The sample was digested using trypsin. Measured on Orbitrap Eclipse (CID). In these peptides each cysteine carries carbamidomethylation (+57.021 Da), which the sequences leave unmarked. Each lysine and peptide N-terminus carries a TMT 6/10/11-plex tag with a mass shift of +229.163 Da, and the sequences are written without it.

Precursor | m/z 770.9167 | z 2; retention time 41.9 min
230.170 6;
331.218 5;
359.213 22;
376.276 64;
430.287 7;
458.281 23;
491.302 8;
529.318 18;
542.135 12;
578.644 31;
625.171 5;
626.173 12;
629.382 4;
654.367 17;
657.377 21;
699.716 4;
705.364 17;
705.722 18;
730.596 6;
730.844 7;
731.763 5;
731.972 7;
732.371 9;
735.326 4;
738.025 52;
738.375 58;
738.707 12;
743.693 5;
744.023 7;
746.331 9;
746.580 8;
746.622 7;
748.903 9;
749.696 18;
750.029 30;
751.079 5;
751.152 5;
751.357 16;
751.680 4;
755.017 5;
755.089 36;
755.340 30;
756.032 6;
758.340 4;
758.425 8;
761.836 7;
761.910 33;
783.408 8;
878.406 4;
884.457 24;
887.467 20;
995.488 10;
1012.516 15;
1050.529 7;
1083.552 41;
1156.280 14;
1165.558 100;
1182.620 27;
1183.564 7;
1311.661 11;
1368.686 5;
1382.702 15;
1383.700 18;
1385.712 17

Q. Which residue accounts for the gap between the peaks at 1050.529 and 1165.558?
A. The observed gap, 115.029, agrees with the residue mass of aspartate (D), 115.027.

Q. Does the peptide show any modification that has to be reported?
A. Negative.

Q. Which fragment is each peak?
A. 376.28: y1+, 491.30: y2+, 654.37: y3+, 783.41: y4+, 884.46: y5+, 1012.52: y6+, 1083.55: y7+, 1182.62: y8+, 359.21: b1+, 458.28: b2+, 529.32: b3+, 657.38: b4+, 758.43: b5+, 887.47: b6+, 1050.53: b7+, 1165.56: b8+, 995.49: y6-NH3+, 331.22: a1+, 430.29: a2+, 629.38: a4+, 761.91: prec-H2O++, 230.17: tag ion

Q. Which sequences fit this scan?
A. EVAQTEYDK - firm, 99%